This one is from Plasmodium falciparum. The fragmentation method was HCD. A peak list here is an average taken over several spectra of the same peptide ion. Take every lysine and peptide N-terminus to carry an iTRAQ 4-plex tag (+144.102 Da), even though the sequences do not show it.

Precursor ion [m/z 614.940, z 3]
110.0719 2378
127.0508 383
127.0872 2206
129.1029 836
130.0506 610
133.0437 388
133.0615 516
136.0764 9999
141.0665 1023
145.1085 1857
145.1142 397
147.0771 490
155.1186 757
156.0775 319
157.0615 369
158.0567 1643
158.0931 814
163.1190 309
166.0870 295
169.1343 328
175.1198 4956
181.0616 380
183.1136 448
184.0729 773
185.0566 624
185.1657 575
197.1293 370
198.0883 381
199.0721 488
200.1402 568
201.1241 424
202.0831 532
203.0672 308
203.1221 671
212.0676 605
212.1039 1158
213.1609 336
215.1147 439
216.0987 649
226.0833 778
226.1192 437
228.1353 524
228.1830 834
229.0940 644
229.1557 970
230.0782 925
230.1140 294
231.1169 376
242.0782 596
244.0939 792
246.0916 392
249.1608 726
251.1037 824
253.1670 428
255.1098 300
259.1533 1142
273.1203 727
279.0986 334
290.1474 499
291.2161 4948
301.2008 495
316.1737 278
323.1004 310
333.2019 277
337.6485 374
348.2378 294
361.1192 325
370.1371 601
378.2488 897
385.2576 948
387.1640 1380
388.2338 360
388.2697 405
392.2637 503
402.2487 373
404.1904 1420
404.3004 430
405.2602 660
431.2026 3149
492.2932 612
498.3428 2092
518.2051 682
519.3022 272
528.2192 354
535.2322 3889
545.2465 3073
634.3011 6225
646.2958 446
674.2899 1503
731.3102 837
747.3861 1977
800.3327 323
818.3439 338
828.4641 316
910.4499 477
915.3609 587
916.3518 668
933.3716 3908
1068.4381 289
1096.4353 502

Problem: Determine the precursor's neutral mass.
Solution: Subtract 1.00728 from the m/z and multiply the result by 3: 1841.798 Da.

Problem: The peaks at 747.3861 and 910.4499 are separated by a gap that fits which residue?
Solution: Subtraction gives 163.0638, which matches the residue mass of tyrosine (Y) (163.0633).

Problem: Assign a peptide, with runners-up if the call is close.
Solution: NGDNEGSDYIVMNDR
How sure: 99%

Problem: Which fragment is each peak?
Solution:
Imm-Y	136.0764
intact tag	145.1085
y(1)-NH3	158.0931
y(1)	175.1198
internal-SD-H2O	185.0566
internal-IV-CO	185.1657
internal-DN-CO	202.0831
internal-SD	203.0672
internal-VM-CO	203.1221
internal-IV	213.1609
internal-NE-CO	216.0987
internal-NE-H2O	226.0833
internal-DN	230.0782
internal-VM	231.1169
internal-NE	244.0939
internal-MN	246.0916
internal-DY-CO	251.1037
b(1)	259.1533
y(2)-NH3	273.1203
internal-DY	279.0986
y(2)	290.1474
b(2)	316.1737
internal-MND	361.1192
y(3)-NH3	387.1640
y(3)	404.1904
b(3)	431.2026
y(4)-NH3	518.2051
b(4)-NH3	528.2192
y(4)	535.2322
b(4)	545.2465
y(5)	634.3011
a(5)	646.2958
b(5)	674.2899
b(6)	731.3102
y(6)	747.3861
b(7)-H2O	800.3327
b(7)	818.3439
y(7)	910.4499
b(8)-H2O	915.3609
b(8)-NH3	916.3518
b(8)	933.3716
a(9)	1068.4381
b(9)	1096.4353